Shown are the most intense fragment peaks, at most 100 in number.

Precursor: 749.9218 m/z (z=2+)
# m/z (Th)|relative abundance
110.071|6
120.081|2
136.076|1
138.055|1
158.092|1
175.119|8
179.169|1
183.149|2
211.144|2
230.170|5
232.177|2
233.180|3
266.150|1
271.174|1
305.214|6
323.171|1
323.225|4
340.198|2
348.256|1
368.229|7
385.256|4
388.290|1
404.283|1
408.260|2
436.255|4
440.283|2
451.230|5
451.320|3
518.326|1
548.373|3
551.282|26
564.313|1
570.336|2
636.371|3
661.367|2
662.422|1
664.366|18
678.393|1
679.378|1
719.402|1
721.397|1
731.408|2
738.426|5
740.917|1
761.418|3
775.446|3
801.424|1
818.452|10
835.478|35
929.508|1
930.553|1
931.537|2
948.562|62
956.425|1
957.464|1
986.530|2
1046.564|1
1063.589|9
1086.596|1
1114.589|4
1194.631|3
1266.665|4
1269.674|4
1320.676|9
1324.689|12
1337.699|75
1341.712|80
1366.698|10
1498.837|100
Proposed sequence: [TMTpro]-MDLPPAGQPLR, very strong, 99%
PTMs: a TMTpro tag on the N-terminus
Precursor error: -0.5 ppm
Cleavages seen: 8 of 10
Fragment matches: 158.092: y1-17 | 175.119: y1 | 266.150: int. PPA | 271.174: y2-17 | 305.214: tag ion | 323.171: int. PPAG | 368.229: y3-17 | 385.256: y3 | 408.260: a1 | 436.255: b1 | 451.230: int. PPAGQ | 551.282: b2 | 564.313: int. PAGQPL | 570.336: y5 | 636.371: a3 | 664.366: b3 | 721.397: y7-17 | 738.426: y7 | 740.917: prec-18^2 | 761.418: b4 | 818.452: y8-17 | 835.478: y8 | 929.508: b6 | 931.537: y9-17 | 948.562: y9 | 986.530: b7 | 1046.564: y10-17 | 1063.589: y10 | 1086.596: a8 | 1114.589: b8 | 1498.837: prec

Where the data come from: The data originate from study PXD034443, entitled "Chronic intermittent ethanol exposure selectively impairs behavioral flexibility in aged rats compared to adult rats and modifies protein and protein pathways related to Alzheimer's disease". The sample is from Rattus norvegicus. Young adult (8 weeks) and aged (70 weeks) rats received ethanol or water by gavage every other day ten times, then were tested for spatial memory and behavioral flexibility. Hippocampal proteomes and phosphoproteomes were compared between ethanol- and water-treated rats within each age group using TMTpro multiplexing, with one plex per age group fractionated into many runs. Conditions of this sample: material: hippocampus; time: aged (70 weeks old at start); tmt mix: ethanol gavage and water gavage rats; fraction: 2. Proteins were subjected to digestion with trypsin. Spectra from Q Exactive HF.